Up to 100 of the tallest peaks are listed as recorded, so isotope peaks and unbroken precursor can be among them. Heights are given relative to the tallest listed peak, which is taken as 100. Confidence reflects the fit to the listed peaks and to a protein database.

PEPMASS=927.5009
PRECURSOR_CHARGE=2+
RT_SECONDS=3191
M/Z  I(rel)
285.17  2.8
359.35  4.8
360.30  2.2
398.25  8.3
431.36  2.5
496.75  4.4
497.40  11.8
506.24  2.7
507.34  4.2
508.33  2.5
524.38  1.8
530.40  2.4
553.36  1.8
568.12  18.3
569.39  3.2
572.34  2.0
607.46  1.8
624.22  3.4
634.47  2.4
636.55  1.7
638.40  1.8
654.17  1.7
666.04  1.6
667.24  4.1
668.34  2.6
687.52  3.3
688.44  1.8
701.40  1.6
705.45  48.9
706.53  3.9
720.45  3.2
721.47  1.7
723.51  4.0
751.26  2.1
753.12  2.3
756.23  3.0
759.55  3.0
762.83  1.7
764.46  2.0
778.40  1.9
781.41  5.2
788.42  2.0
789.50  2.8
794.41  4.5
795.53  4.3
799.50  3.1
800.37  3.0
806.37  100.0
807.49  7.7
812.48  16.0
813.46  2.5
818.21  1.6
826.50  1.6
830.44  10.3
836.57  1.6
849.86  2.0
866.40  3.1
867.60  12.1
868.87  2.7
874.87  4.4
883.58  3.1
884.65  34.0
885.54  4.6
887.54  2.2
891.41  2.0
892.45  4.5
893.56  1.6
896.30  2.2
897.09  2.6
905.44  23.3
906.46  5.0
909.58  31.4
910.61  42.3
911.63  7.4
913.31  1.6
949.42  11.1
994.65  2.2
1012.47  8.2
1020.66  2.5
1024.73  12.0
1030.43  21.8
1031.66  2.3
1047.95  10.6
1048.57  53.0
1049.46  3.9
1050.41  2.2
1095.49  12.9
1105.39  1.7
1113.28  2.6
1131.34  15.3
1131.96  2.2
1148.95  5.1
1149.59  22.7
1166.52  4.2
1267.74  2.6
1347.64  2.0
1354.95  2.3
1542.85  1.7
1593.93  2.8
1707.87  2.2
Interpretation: VIVTSSTAALVTPTDMNK(+6.02)
Assignment confidence: 0.90
Mass error: -2.1 ppm; Intensity explained: 14%; Source protein: NADPH-dependent aldehyde reductase ARI1 (ARI1, P53111); Species: Saccharomyces cerevisiae; Neutral mass: 1852.987 Da; Order not shown by the fragments: V1-S5, T7-A8, L10-V11, T12-D15, M16-K18
Peak labels:
398.25: y3
569.39: b6-H2O
634.47: y12++
759.55: b8
794.41: y7-H2O
812.48: y7
813.46: y7 M+1
830.44: b9
1024.73: y9 or b11-H2O
1095.49: y10
1149.59: y11-NH3
1267.74: y12
1354.95: y13

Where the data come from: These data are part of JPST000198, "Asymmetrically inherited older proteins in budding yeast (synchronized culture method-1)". This one is from Saccharomyces cerevisiae. Conditions of this sample: material: mother cells; treatment: alpha-factor synchronization; time: one cell cycle after G1 release; fraction: fraction 8. enzyme=trypsin. Source instrument: LTQ Orbitrap. Expect fragment mass errors of up to 0.5 m/z.